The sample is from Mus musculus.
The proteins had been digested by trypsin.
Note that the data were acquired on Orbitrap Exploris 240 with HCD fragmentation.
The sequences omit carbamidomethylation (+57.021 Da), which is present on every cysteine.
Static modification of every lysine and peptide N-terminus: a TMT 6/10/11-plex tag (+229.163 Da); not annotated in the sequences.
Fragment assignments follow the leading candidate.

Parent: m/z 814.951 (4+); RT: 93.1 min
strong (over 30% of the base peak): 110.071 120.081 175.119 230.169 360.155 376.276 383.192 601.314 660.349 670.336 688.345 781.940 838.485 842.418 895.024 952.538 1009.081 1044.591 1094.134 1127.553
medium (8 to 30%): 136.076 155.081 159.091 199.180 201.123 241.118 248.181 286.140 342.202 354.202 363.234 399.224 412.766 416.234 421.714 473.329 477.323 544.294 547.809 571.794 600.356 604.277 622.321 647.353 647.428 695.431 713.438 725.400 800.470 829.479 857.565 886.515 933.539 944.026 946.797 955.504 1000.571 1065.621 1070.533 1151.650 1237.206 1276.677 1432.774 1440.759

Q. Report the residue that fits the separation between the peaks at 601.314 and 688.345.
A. The match is serine (S): gap 87.031, residue mass 87.032.

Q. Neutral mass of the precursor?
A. 3255.775 Da, found by subtracting 1.00728 from the m/z and multiplying the difference by 4.

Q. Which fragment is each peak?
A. 175.119 -> y1; 647.353 -> y11^2; 725.400 -> y13^2; 781.940 -> y14^2; 838.485 -> y15^2; 895.024 -> y16^2; 952.538 -> y17^2; 1009.081 -> y18^2; 1065.621 -> y19^2; 1094.134 -> y20^2; 1151.650 -> y21^2; 416.234 -> b2; 544.294 -> b4; 601.314 -> b5; 688.345 -> b6; 842.418 -> b8; 955.504 -> b9; 1070.533 -> b10; 1127.553 -> b11; 1276.677 -> y11-17; 1432.774 -> y13-17; 829.479 -> y15-18^2; 886.515 -> y16-17^2; 944.026 -> y17-17^2; 1000.571 -> y18-17^2; 670.336 -> b6-18; 660.349 -> a6; 155.081 -> int. PG; 201.123 -> int. LS; 286.140 -> int. GLD; 342.202 -> int. LLD; 383.192 -> int. PGLD; 399.224 -> int. LDGL; 110.071 -> H immonium; 230.169 -> cleaved tag

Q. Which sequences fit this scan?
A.
  GEAGGSPGLDGLLDLLLGVHQELSSAPLRR, 0.99

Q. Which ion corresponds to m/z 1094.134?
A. Peak at m/z 1094.134, assigned y20^2: the last 20 residues (GLLDLLLGVHQELSSAPLRR), charge 2+.

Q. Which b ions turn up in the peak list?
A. b2, b4, b5, b6, b8, b9, b10 and b11.

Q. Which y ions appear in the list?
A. y1, y11, y13, y14, y15, y16, y17, y18, y19, y20 and y21.

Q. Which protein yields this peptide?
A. Serine/threonine-protein kinase MRCK gamma (Cdc42bpg, Q80UW5), residues 14 to 43.